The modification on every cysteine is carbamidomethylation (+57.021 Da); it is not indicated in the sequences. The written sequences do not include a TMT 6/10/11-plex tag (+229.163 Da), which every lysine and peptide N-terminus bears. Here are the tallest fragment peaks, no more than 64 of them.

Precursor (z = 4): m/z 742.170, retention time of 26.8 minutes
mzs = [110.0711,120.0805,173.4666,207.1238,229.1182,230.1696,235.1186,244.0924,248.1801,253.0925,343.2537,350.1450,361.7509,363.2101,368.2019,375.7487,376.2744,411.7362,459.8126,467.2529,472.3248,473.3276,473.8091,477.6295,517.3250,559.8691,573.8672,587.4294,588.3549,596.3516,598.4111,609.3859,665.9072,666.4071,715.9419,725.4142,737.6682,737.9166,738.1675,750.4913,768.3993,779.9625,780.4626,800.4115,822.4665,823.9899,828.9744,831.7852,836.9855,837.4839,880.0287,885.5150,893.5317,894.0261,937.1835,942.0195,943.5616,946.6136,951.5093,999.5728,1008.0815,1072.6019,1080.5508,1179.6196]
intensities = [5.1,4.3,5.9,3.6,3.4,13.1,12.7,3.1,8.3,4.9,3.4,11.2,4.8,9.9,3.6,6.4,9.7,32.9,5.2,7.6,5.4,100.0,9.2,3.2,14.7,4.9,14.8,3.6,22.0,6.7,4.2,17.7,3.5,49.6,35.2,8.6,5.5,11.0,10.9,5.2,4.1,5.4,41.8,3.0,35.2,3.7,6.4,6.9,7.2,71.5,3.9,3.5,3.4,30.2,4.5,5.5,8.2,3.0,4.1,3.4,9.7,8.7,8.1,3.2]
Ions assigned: y_1 +K = 376.27, y_2 +P = 473.33, y_3 +D = 588.35, y_4 +H = 725.41, y_4^2 = 363.21, y_5 +P = 822.47, y_5^2 = 411.74, y_6 +E = 951.51, y_7 +E = 1080.55, y_8 +V = 1179.62, y_11^2 +ENL = 768.40, b_1 +K = 587.43, b_2 +Y = 750.49, b_2^2 = 375.75, b_4 +PV = 946.61, b_4^2 = 473.81, b_5^2 +S = 517.33, b_6^2 +I = 573.87, b_7^2 +A = 609.39, b_8^2 +N = 666.41, b_9^2 +V = 715.94, b_10^2 +E = 780.46, b_11^2 +N = 837.48, b_12^2 +L = 894.03, b_13^2 +V = 943.56, b_14^2 +E = 1008.08, b_15^2 +E = 1072.60, b_18^3 +PHD = 831.79, y_6-18^2 = 467.25, b_11-17^2 = 828.97, b_12-17^2 = 885.52, b_14-17^2 = 999.57, precursor-18^4 = 737.67, precursor-17^4 = 737.92, internal PH-28 = 207.12, internal VE = 229.12, internal PH = 235.12, internal EN = 244.09, internal HD = 253.09, internal PHD = 350.15, immonium H = 110.07, intact tag = 230.17, precursor-17^4 iso1 = 738.17
Rank 1: KYPVSIANVENLVEEPHDPK 99%
Modifications: only the fixed ones | Elemental formula: C126[13C]12H220N29[15N]3O39 | Calculated mass: 2964.6529 Da | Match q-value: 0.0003 | Source protein: Lon protease homolog, mitochondrial (PIM1, G0S8D7) | Neutral mass: 2964.651 Da

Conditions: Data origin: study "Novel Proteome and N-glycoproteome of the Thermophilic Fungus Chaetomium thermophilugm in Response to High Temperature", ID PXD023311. Sample: Thermochaetoides thermophila. The sample: strain: CGMCC 3.17990; material: mycelium; medium: CCM medium; time: 3 days growth; temperature: 30, 50 and 55 °C mixed in one TMT set; fraction: 18. Digestion: trypsin. For these measurements the instrument was Q Exactive Plus and fragmentation was done by HCD.